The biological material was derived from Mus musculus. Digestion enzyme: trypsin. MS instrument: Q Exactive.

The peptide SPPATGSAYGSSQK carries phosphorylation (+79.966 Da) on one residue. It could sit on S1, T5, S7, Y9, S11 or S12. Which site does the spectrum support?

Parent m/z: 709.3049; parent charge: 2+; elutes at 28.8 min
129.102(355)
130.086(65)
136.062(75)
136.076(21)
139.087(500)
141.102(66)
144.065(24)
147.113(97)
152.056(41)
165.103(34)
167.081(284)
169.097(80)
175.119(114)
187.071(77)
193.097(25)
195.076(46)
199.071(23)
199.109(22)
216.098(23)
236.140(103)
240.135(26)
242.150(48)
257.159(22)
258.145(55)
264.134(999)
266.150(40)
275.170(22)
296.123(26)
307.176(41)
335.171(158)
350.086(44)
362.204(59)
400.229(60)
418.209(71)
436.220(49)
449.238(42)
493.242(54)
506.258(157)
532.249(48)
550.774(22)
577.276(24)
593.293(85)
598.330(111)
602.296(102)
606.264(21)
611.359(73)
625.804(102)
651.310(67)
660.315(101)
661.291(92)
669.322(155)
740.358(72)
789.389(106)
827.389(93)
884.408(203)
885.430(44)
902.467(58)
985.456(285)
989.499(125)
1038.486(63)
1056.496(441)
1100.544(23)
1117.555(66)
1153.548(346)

S1 is the site: S(+79.97)PPATGSAYGSSQK. Looking at y10+ at 985.456, y11+ at 1056.496 and y12+ at 1153.548, the match is with S1, not with T5. The observation of y10+ at 985.456, y11+ at 1056.496 and y12+ at 1153.548 is consistent with S1 and inconsistent with S7. S1, not Y9, is consistent with y10+ at 985.456, y11+ at 1056.496 and y12+ at 1153.548.

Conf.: near certain
Fragment ions: y1-H2O+ = 129.10; y1-NH3+ = 130.09; Imm-Y = 136.08; int PA-CO = 141.10; y1+ = 147.11; b2-H3PO4+ = 167.08; int PA = 169.10; int SQ = 216.10; y2-H2O+ = 257.16; y2-NH3+ = 258.15; b3-H3PO4+ = 264.13; int PPA = 266.15; y2+ = 275.17; b4-H3PO4+ = 335.17; y3+ = 362.20; b5-H3PO4+ = 436.22; y4+ = 449.24; y5+ = 506.26; y12++ = 577.28; y13++ = 625.80; b8-H3PO4+ = 651.31; parent-H3PO4++ = 660.32; y6+ = 669.32; y7+ = 740.36; y8+ = 827.39; y9+ = 884.41; y10+ = 985.46; y11-H2O+ = 1038.49; y11+ = 1056.50; y12+ = 1153.55